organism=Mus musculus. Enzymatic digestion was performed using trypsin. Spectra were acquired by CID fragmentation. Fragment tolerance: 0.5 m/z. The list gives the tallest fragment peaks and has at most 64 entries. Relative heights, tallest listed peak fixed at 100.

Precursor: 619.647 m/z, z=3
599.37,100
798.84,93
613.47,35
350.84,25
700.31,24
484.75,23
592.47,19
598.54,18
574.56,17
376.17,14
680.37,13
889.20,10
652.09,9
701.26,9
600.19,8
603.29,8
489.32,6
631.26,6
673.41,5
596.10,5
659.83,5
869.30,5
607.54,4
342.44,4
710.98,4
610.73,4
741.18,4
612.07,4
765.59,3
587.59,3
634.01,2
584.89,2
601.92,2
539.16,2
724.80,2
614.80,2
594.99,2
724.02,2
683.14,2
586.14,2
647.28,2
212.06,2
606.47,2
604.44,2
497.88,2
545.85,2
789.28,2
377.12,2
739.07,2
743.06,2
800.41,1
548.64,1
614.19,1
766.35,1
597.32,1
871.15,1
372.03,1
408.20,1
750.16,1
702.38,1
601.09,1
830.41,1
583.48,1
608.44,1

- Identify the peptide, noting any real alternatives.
  #1 (+229.16)-C(+57.02)EDPGTPQFGYK(+229.16) [secure, 99%]

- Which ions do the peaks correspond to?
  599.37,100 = unassigned
798.84,93 = unassigned
613.47,35 = precursor-H2O 3+
350.84,25 = unassigned
700.31,24 = unassigned
484.75,23 = y6 2+ or b7-H2O 2+
592.47,19 = unassigned
598.54,18 = unassigned
574.56,17 = unassigned
376.17,14 = y1
680.37,13 = unassigned
889.20,10 = b6
652.09,9 = unassigned
701.26,9 = unassigned
600.19,8 = unassigned
603.29,8 = y9-H2O 2+
489.32,6 = unassigned
631.26,6 = b9 2+
673.41,5 = unassigned
596.10,5 = y3
659.83,5 = b10 2+
869.30,5 = unassigned
607.54,4 = unassigned
342.44,4 = unassigned
710.98,4 = unassigned
610.73,4 = unassigned
741.18,4 = b11 2+
612.07,4 = y9 2+
765.59,3 = unassigned
587.59,3 = unassigned
634.01,2 = b3
584.89,2 = unassigned
601.92,2 = unassigned
539.16,2 = y2
724.80,2 = unassigned
614.80,2 = unassigned
594.99,2 = unassigned
724.02,2 = unassigned
683.14,2 = unassigned
586.14,2 = unassigned
647.28,2 = unassigned
212.06,2 = unassigned
606.47,2 = unassigned
604.44,2 = unassigned
497.88,2 = unassigned
545.85,2 = unassigned
789.28,2 = unassigned
377.12,2 = y1 isotope
739.07,2 = unassigned
743.06,2 = unassigned
800.41,1 = unassigned
548.64,1 = unassigned
614.19,1 = unassigned
766.35,1 = unassigned
597.32,1 = unassigned
871.15,1 = unassigned
372.03,1 = unassigned
408.20,1 = unassigned
750.16,1 = unassigned
702.38,1 = unassigned
601.09,1 = unassigned
830.41,1 = unassigned
583.48,1 = unassigned
608.44,1 = unassigned